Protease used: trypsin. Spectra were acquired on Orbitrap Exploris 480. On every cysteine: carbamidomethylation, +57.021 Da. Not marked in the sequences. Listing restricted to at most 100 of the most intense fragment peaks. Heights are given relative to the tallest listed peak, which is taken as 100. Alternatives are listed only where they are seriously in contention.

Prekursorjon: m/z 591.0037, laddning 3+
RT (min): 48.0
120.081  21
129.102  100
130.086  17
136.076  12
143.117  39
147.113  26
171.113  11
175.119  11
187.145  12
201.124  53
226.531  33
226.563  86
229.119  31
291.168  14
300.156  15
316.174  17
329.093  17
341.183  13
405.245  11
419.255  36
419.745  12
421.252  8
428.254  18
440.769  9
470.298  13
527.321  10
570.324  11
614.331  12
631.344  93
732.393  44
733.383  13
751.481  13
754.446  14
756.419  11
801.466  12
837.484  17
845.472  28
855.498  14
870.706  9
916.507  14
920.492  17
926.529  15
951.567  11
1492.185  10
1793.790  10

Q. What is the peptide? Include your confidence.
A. GLKLDLNTALTPDKGSK [almost certain, 99%]

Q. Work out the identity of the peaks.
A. 147.113 y1, 291.168 y3, 419.255 y4, 631.344 y6, 316.174 y6(2+), 732.393 y7, 845.472 y8, 916.507 y9, 171.113 b2, 527.321 b5, 754.446 b7, 855.498 b8, 428.254 b8(2+), 926.529 b9, 129.102 y1-H2O, 130.086 y1-NH3, 614.331 y12-NH3(2+), 837.484 b8-H2O, 419.745 b8-NH3(2+), 143.117 a2, 341.183 int PDK, 470.298 int LKLD
Looks chimeric with: DLAEAHVLAIK (2+), giving 229.119 b2, 300.156 b3, 751.481 y7, 920.492 b9, 951.567 y9